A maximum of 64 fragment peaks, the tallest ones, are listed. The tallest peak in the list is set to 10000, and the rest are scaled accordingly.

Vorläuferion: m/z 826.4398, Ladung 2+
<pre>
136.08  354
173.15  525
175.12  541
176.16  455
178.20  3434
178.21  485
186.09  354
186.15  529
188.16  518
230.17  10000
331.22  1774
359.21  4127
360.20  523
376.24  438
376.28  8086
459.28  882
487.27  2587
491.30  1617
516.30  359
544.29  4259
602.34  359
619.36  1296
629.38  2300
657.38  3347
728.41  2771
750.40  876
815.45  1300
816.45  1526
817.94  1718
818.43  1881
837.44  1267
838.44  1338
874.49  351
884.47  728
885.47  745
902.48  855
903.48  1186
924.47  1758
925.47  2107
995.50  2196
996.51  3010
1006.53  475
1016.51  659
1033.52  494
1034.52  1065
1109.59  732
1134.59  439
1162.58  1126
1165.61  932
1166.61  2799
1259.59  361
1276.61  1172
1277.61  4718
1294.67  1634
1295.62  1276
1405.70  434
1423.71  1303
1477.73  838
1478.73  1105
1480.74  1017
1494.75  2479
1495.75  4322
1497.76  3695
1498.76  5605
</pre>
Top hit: [TMT6plex]-EQGIASSMQDK[TMT6plex] (near certain)
Calculated monoisotopic mass: 1650.8653 Da; Precursor error: -0.1 ppm; Matched intensity: 52%; Backbone bonds with an ion: 10 of 10; Protein: 7-alpha-hydroxycholest-4-en-3-one 12-alpha-hydroxylase (Cyp8b1, O88962); Neutral mass: 1650.865 Da; Order not fixed by the main ion series: none
Assignments:
mz,ion
230.17,tag ion
376.28,y1+
544.29,b3+
359.21,b1+
657.38,b4+
728.41,b5+
487.27,b2+
629.38,a4+
995.50,y7+
331.22,a1+
924.47,y6+
491.30,y2+
838.44,y5+ 13C
815.45,b6+
619.36,y3+
837.44,y5+
1276.61,b10+
1165.61,y9+
459.28,a2+
750.40,y4+
902.48,b7+
885.47,b7-H2O+ 13C
884.47,b7-H2O+
1033.52,b8+
1259.59,b10-NH3+
516.30,a3+
602.34,y3-NH3+
186.09,internal-QG
874.49,a7+

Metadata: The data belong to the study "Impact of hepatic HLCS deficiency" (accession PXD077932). Sample: Mus musculus. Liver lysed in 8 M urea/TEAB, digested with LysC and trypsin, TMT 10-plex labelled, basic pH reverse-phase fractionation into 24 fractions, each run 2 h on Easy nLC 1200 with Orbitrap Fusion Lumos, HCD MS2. Sample details: run type: fraction series; material: liver; genotype: Hlcs floxed; time: 24 h fasted; tmt mix: eGFP-injected control and iCre-injected Hlcs liver knockout; fraction: 16. Protein cleavage by trypsin. Instrument used: Orbitrap Fusion Lumos. Fragmentation used: HCD.